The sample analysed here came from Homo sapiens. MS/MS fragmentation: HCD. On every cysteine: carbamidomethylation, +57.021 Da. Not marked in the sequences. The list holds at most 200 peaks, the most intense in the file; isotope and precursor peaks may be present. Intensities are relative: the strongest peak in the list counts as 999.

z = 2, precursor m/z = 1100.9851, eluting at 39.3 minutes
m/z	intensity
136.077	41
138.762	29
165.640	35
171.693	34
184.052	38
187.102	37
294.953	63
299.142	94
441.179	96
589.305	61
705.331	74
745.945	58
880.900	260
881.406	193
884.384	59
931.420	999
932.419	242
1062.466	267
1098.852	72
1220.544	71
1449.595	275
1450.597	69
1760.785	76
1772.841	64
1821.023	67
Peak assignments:
705.331  y6
931.420  y8
1062.466  y9
1220.544  y11
1449.595  y13
1760.785  y16
880.900  y16(2+)
441.179  b3
299.142  a2
136.077  imm(Y)
881.406  y16(2+)+i
932.419  y8+i
1450.597  y13+i
Best hit: YYNPTLNDSAMPESEENAR
Probability: 90%
Also possible: n/a
Mods: none | Protein: Mucin-15 (MUC15, Q8N387) | Organism: Homo sapiens | Stretches of unproven order: Y1-N3, P4-L6, N7-D8, S9-A10, P12-E13, S14-R19